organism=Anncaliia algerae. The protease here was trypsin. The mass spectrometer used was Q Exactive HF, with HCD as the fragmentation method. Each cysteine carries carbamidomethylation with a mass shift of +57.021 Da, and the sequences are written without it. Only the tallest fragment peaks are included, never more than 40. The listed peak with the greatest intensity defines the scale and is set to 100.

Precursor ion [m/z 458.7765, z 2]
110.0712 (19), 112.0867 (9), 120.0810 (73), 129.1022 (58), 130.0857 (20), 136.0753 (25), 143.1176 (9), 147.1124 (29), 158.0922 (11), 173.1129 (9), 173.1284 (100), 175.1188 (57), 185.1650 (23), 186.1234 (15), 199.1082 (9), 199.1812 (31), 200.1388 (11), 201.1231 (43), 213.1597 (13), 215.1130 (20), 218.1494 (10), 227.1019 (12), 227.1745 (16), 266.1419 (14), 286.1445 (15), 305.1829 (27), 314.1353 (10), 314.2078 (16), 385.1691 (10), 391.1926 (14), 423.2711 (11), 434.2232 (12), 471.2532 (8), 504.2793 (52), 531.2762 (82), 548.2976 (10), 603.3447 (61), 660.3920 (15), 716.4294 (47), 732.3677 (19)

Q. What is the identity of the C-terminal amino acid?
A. Arginine, symbol R.

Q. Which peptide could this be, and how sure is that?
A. SLIVISER
Confidence: 98%

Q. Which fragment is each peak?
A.
  173.1284 a2
  603.3447 y5
  175.1188 y1
  504.2793 y4
  716.4294 y6
  201.1231 b2
  314.2078 b3
  391.1926 y3
  158.0922 y1-17
  112.0867 R-17 immonium